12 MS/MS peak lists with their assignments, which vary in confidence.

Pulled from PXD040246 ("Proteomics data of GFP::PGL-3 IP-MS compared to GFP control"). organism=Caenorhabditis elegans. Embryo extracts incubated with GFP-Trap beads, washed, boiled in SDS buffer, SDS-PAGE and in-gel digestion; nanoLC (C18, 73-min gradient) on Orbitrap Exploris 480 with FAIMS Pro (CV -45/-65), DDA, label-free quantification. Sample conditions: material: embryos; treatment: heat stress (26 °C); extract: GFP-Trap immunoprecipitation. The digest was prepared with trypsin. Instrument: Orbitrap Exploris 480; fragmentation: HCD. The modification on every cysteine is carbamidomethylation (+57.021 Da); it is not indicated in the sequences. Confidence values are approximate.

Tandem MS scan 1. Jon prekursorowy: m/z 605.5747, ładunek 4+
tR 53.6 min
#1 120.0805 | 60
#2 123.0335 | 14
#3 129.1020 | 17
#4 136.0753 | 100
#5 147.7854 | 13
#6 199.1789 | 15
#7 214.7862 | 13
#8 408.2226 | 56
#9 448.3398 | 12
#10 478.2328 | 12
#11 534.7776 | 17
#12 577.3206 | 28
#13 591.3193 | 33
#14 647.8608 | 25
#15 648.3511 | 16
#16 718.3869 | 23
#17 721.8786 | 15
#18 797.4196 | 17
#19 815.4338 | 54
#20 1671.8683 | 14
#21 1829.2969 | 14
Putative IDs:
1) KWDAKPNDIIIFYPSLFHSK: 0.90
Ions assigned: 718.39 -> y6 | 815.43 -> y7 | 408.22 -> y7²⁺ | 478.23 -> b8²⁺ | 534.78 -> b9²⁺ | 591.32 -> b10²⁺ | 647.86 -> b11²⁺ | 129.10 -> y1-H2O | 797.42 -> y7-H2O | 120.08 -> imm. F | 136.08 -> imm. Y

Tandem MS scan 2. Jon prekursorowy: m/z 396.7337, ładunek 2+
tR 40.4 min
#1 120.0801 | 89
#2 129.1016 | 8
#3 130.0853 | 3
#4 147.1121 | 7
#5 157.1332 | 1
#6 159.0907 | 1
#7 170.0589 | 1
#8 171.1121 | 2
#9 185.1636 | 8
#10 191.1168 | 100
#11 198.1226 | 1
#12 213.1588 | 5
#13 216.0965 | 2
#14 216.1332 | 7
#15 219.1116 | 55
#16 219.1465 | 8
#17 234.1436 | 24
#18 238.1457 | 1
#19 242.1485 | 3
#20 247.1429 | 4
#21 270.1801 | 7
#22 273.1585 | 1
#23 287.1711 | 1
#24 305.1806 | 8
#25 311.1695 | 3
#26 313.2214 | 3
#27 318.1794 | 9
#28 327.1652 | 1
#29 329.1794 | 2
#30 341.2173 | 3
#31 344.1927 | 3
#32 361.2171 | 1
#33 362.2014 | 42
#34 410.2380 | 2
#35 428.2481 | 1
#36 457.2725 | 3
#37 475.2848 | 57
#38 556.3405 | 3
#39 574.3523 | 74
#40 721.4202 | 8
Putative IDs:
1) AFVEKAK: 0.55
2) another sequence or form: 0.45
Ions assigned: 147.11 -> y1 | 475.28 -> y4 | 238.15 -> y4²⁺ | 574.35 -> y5 | 721.42 -> y6 | 361.22 -> y6²⁺ | 219.11 -> b2 | 318.18 -> b3 | 129.10 -> y1-H2O | 130.09 -> y1-NH3 | 457.27 -> y4-H2O | 556.34 -> y5-H2O | 191.12 -> a2 | 219.15 -> int(FV-CO) | 247.14 -> int(FV) | 311.17 -> int(EKA-H2O) | 329.18 -> int(EKA) | 428.25 -> int(VEKA) | 120.08 -> imm. F

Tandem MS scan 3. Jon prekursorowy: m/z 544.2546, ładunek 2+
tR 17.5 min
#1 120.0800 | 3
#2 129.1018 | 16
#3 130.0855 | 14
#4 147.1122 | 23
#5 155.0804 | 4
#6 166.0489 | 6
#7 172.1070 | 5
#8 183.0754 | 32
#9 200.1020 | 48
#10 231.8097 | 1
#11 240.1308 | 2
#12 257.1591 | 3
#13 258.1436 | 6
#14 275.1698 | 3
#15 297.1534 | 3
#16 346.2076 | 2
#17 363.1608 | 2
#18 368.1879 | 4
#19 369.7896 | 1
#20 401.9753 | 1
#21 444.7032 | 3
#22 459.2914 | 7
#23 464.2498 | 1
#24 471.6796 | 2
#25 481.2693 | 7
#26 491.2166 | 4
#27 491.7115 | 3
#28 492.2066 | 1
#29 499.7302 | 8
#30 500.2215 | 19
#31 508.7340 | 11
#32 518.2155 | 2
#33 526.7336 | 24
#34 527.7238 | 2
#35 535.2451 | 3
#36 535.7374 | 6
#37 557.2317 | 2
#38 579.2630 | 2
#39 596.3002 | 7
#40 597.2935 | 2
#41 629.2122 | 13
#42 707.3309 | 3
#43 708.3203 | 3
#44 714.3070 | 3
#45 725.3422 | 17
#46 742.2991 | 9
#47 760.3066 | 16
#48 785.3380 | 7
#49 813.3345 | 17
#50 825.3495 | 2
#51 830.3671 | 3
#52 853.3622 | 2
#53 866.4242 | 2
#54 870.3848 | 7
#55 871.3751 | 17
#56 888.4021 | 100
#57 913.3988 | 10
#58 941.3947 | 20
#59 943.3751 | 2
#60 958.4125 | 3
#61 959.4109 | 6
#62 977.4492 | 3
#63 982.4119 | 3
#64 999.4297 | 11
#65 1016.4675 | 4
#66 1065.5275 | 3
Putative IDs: no peptide assigned

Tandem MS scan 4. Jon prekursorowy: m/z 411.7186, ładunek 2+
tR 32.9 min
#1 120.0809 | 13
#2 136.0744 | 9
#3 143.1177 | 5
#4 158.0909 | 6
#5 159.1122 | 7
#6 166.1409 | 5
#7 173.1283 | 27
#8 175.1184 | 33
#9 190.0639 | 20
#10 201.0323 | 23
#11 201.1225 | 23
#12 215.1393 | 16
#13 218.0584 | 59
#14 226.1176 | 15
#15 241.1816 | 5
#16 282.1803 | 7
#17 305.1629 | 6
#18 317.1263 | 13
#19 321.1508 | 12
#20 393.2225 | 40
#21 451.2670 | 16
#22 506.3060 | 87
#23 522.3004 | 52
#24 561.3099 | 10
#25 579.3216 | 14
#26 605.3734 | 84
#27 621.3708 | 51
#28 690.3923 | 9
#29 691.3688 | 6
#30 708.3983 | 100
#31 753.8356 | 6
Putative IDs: unknown

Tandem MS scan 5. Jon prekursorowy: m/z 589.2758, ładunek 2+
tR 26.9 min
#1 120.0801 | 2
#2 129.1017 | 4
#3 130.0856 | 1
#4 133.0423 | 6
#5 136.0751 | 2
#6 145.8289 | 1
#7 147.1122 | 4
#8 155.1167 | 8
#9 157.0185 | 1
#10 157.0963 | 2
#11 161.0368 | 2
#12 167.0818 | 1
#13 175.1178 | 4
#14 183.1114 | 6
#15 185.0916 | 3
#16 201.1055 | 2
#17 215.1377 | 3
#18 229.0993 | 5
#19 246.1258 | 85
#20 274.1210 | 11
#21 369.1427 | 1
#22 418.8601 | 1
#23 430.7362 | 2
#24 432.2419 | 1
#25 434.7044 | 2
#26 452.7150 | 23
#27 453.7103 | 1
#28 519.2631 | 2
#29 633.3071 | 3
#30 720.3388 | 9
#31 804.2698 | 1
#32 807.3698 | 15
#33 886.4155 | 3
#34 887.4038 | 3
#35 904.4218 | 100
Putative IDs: not identified

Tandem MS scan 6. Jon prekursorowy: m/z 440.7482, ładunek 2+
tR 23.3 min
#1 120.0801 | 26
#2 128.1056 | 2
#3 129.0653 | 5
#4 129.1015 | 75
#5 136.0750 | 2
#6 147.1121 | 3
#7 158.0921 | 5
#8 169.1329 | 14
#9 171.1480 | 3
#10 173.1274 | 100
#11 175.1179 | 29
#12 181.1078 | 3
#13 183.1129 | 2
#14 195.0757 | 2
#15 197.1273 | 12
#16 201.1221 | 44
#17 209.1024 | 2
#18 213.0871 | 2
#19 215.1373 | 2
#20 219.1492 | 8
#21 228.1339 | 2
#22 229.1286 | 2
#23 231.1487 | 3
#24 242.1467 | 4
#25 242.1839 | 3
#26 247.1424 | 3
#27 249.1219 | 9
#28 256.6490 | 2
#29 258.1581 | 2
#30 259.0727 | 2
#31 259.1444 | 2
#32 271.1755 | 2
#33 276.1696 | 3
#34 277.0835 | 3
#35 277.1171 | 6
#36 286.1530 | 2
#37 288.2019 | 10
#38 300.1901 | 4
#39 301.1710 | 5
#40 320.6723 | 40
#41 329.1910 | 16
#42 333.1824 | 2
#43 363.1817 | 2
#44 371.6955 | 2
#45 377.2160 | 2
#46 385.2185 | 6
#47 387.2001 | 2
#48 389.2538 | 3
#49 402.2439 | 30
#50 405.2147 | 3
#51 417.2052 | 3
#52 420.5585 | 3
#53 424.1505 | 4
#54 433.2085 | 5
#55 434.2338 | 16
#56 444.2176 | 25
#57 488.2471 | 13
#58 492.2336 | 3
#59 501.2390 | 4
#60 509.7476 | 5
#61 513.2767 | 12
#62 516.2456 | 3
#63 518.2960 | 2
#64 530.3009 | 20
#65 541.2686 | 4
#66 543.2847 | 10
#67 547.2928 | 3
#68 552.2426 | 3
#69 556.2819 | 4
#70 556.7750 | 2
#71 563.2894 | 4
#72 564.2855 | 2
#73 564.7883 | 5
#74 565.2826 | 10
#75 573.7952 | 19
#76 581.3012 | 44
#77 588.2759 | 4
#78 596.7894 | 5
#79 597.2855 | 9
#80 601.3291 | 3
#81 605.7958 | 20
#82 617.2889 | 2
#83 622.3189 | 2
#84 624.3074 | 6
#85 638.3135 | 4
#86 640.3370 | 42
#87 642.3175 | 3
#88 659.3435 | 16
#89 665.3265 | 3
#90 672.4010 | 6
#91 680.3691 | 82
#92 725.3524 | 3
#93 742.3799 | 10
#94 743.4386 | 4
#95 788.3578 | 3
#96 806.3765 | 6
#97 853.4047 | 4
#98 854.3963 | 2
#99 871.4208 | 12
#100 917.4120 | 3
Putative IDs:
1) TVVFTSAR: 0.70
2) another sequence or form: 0.30
Ions assigned: 175.12 -> y1 | 333.18 -> y3 | 434.23 -> y4 | 581.30 -> y5 | 680.37 -> y6 | 201.12 -> b2 | 300.19 -> b3 | 158.09 -> y1-NH3 | 229.13 -> y2-NH3 | 417.21 -> y4-NH3 | 563.29 -> y5-H2O | 183.11 -> b2-H2O | 173.13 -> a2 | 120.08 -> imm. F

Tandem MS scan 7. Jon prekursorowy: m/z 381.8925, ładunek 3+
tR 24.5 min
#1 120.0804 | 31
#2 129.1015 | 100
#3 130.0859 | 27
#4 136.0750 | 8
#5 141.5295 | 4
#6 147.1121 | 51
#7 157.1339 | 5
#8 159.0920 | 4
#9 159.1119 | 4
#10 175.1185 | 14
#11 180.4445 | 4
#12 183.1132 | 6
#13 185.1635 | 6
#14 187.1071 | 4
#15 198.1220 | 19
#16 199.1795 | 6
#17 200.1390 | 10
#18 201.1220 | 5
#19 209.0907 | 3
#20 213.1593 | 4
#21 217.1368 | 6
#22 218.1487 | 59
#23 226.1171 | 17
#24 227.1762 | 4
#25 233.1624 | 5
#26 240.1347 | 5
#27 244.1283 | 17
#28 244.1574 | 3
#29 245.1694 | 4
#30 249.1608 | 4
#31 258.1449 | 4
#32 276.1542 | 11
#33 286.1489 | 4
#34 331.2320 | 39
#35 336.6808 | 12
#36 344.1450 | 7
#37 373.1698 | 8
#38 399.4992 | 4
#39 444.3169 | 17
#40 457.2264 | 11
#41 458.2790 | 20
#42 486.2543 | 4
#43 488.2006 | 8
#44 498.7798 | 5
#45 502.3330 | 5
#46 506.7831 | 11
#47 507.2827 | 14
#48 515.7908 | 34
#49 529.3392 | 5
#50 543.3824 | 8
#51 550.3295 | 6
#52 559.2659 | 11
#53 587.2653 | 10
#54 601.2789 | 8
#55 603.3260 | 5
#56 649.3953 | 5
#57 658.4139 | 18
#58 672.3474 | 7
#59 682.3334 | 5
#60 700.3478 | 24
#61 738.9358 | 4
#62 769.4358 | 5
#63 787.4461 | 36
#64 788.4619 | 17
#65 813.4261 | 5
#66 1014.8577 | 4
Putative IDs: unknown

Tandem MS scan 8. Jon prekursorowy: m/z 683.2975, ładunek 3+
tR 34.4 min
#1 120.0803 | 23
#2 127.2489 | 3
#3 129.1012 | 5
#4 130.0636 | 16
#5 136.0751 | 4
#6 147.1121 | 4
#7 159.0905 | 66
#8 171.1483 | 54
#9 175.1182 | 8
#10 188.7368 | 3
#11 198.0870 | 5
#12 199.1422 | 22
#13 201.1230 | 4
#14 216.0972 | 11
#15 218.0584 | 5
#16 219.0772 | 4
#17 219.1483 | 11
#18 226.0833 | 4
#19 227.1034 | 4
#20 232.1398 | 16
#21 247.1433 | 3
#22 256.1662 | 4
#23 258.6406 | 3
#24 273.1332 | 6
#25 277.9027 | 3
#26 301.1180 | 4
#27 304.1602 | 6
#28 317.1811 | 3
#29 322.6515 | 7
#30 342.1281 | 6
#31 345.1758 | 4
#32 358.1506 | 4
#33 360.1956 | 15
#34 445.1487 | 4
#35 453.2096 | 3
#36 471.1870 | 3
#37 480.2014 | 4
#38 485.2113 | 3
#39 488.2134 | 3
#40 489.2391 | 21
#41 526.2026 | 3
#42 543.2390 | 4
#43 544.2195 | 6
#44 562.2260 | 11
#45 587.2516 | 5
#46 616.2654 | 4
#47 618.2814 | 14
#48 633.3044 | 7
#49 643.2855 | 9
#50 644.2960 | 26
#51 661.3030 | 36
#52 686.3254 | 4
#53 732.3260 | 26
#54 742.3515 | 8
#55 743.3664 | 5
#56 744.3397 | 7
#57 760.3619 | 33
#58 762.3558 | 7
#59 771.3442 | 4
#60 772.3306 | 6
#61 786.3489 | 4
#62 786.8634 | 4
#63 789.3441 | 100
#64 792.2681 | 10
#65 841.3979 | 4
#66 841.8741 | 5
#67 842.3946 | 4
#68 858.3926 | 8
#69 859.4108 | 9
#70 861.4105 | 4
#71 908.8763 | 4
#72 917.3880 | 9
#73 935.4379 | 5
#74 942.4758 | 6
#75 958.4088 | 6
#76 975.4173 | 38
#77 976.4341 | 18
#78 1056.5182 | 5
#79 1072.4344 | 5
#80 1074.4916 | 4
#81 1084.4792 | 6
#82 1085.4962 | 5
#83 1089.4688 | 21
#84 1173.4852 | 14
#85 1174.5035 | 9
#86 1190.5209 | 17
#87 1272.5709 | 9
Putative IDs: none found

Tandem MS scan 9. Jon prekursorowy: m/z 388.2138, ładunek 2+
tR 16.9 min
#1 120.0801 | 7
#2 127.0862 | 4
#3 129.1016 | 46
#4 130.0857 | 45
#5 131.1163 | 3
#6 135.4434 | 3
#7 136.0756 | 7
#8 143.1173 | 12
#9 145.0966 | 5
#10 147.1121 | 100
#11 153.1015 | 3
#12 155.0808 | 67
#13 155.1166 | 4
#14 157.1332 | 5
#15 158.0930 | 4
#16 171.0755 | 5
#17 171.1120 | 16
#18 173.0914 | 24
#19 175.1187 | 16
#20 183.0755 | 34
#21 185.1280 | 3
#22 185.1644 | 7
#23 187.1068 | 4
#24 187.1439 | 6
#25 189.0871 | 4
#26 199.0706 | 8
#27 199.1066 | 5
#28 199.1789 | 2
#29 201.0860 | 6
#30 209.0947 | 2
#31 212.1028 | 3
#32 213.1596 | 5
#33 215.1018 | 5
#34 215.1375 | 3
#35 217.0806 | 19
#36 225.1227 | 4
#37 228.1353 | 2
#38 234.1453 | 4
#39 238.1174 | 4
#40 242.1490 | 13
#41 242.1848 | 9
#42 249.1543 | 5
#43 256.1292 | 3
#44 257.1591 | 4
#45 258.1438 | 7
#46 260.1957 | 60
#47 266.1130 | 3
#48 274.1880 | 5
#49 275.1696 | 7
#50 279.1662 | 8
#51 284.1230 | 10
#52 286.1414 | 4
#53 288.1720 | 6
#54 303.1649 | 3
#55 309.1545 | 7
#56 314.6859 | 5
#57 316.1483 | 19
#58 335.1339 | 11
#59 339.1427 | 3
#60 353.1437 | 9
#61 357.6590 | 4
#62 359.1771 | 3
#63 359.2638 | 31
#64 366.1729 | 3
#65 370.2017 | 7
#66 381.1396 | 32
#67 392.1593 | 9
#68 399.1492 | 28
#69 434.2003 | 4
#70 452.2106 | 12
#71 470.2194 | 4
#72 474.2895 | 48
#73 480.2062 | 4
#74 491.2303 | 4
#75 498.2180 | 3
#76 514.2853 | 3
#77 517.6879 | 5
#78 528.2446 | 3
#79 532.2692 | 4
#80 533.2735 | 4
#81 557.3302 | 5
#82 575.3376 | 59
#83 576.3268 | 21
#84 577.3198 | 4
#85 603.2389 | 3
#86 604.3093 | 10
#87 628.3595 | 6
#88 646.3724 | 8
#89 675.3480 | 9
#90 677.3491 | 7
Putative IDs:
1) EATDVLK: 0.98
Ions assigned: 147.11 -> y1 | 260.20 -> y2 | 359.26 -> y3 | 474.29 -> y4 | 575.34 -> y5 | 288.17 -> y5²⁺ | 646.37 -> y6 | 201.09 -> b2 | 129.10 -> y1-H2O | 130.09 -> y1-NH3 | 242.18 -> y2-H2O | 557.33 -> y5-H2O | 279.17 -> y5-H2O²⁺ | 628.36 -> y6-H2O | 314.69 -> y6-H2O²⁺ | 183.08 -> b2-H2O | 284.12 -> b3-H2O | 399.15 -> b4-H2O | 498.22 -> b5-H2O | 173.09 -> a2 | 185.16 -> int(VL-CO) | 187.11 -> int(DV-CO) | 189.09 -> int(TD-CO) | 199.07 -> int(TD-H2O) | 213.16 -> int(VL) | 215.10 -> int(DV) | 217.08 -> int(TD) | 316.15 -> int(TDV)

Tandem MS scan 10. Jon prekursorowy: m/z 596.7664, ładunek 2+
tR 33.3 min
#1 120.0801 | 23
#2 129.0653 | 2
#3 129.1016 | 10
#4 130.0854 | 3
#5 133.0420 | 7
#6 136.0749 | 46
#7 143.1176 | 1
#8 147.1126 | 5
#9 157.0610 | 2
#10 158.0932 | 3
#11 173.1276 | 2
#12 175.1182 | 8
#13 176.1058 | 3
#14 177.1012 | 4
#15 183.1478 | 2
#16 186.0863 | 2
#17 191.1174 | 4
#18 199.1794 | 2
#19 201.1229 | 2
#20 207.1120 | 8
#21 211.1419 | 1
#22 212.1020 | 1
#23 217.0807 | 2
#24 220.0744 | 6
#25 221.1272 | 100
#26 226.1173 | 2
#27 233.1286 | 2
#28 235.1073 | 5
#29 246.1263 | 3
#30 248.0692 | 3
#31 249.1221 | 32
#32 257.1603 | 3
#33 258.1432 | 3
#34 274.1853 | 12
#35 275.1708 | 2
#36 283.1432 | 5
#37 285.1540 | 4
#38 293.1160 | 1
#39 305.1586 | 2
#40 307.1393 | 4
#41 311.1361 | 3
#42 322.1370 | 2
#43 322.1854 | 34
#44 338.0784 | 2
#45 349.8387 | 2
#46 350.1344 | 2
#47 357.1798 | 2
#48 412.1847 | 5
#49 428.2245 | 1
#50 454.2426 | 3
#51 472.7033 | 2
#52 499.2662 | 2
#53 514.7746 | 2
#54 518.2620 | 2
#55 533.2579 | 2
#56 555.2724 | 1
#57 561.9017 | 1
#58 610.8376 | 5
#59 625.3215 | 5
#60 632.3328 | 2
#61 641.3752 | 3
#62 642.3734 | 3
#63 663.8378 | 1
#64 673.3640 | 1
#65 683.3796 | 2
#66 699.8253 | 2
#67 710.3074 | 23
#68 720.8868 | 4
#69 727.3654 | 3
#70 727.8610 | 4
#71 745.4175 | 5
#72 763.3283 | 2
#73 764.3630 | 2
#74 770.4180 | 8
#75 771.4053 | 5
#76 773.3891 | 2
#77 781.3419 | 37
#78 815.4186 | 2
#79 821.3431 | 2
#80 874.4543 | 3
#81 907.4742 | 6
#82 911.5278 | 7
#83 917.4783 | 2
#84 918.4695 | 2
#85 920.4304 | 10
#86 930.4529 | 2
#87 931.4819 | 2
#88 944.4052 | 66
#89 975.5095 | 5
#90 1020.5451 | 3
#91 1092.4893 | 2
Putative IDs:
1) TFYADSADFR: 0.70
2) another sequence or form: 0.30
Ions assigned: 175.12 -> y1 | 322.19 -> y2 | 710.31 -> y6 | 781.34 -> y7 | 944.41 -> y8 | 472.70 -> y8²⁺ | 249.12 -> b2 | 412.18 -> b3 | 158.09 -> y1-NH3 | 305.16 -> y2-NH3 | 763.33 -> y7-H2O | 221.13 -> a2 | 207.11 -> int(YA-CO) | 235.11 -> int(YA) | 283.14 -> int(FY-CO) | 311.14 -> int(FY) | 350.13 -> int(YAD) | 120.08 -> imm. F | 136.07 -> imm. Y

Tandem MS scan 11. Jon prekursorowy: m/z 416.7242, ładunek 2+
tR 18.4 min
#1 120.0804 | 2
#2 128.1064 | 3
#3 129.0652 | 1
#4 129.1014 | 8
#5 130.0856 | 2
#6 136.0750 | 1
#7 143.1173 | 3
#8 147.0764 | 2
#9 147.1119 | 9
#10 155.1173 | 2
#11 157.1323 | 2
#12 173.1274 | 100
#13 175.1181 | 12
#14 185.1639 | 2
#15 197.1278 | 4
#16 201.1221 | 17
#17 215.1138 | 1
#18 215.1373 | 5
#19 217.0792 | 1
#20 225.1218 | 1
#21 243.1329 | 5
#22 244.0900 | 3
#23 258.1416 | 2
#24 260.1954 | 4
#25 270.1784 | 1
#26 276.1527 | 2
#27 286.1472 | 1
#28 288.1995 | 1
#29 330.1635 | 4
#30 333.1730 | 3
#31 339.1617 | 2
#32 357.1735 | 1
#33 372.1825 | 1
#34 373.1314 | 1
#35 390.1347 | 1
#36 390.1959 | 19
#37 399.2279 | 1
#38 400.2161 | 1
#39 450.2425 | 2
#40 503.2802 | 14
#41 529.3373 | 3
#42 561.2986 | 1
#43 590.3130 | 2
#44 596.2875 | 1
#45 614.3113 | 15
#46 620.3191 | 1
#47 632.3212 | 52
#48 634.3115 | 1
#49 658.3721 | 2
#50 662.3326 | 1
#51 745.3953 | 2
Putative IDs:
1) SIEIGGEK: 0.98
Ions assigned: 147.11 -> y1 | 276.15 -> y2 | 333.17 -> y3 | 390.20 -> y4 | 503.28 -> y5 | 632.32 -> y6 | 201.12 -> b2 | 330.16 -> b3 | 129.10 -> y1-H2O | 130.09 -> y1-NH3 | 258.14 -> y2-H2O | 372.18 -> y4-H2O | 614.31 -> y6-H2O | 173.13 -> a2 | 215.14 -> int(IE-CO) | 225.12 -> int(IE-H2O) | 243.13 -> int(IE) | 244.09 -> int(GGE) | 357.17 -> int(EIGG)

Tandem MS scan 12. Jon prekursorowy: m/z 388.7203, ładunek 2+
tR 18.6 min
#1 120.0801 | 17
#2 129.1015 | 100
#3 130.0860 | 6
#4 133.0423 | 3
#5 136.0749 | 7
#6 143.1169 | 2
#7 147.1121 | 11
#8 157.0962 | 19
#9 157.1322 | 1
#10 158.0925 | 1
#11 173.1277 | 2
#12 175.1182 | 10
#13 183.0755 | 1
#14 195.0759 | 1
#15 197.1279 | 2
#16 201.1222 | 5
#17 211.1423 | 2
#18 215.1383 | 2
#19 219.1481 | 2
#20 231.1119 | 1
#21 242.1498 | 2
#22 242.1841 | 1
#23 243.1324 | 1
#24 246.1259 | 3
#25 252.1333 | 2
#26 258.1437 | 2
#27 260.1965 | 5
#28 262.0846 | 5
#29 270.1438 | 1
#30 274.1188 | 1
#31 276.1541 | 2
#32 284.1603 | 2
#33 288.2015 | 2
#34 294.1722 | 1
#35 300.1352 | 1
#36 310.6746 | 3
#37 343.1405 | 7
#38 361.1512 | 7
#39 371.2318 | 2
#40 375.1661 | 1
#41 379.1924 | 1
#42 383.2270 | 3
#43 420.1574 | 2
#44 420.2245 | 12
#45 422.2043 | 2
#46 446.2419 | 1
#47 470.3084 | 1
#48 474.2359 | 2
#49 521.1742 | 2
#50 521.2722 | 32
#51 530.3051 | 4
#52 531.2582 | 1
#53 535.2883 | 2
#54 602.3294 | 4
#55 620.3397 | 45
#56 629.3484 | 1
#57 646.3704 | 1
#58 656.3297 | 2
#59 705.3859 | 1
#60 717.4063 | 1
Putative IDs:
1) GVVTCIK: 0.85
2) another sequence or form: 0.15
Ions assigned: 147.11 -> y1 | 260.20 -> y2 | 420.22 -> y3 | 521.27 -> y4 | 620.34 -> y5 | 310.67 -> y5²⁺ | 157.10 -> b2 | 130.09 -> y1-NH3 | 242.18 -> y2-H2O | 252.13 -> y4-H2O²⁺ | 602.33 -> y5-H2O | 129.10 -> a2 | 173.13 -> int(VT-CO) | 201.12 -> int(VT) | 246.13 -> int(CI-CO) | 262.08 -> int(TC) | 274.12 -> int(CI) | 343.14 -> int(VTC-H2O) | 361.15 -> int(VTC) | 375.17 -> int(TCI) | 474.24 -> int(VTCI) | 133.04 -> imm. C(cam)